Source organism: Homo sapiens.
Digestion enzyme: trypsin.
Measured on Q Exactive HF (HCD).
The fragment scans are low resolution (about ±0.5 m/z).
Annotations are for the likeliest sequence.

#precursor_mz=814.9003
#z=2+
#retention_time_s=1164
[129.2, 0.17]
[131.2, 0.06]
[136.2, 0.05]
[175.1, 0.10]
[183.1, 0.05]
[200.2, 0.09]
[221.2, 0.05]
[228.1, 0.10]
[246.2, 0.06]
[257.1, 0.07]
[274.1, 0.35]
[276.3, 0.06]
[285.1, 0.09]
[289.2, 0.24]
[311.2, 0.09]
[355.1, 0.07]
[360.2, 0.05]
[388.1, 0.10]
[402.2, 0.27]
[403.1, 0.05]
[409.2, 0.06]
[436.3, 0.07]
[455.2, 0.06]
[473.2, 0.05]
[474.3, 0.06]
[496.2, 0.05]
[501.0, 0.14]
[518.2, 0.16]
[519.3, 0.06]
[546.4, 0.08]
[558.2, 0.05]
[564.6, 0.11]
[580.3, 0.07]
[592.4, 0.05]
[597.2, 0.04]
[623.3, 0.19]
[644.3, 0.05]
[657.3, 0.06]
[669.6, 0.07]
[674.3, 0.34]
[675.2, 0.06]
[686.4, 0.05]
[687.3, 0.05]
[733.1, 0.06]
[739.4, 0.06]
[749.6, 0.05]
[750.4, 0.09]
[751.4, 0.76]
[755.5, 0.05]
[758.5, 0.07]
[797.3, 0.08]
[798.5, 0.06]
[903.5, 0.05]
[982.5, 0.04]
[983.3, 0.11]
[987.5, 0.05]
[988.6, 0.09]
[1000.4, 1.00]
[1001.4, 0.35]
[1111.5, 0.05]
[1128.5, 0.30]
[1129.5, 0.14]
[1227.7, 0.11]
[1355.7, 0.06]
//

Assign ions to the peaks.
175.1 [y1], 246.2 [a2], 257.1 [b2-NH3], 274.1 [b2], 402.2 [b3], 403.1 [b3 13C], 409.2 [y3], 473.2 [a4], 501.0 [y8²⁺], 546.4 [y4], 564.6 [y9²⁺], 657.3 [y5-NH3], 674.3 [y5], 675.2 [y5 13C], 758.5 [y12²⁺], 903.5 [y7], 982.5 [y8-H2O], 983.3 [y8-NH3], 1000.4 [y8], 1001.4 [y8 13C], 1111.5 [y9-NH3], 1128.5 [y9], 1129.5 [y9 13C], 1227.7 [y10], 1355.7 [y11]

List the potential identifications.
IC(cam)QVKPNDQHFSR
Match probability: 99%

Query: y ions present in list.
y1, y3, y4, y5, y7, y8, y9, y10, y11 and y12.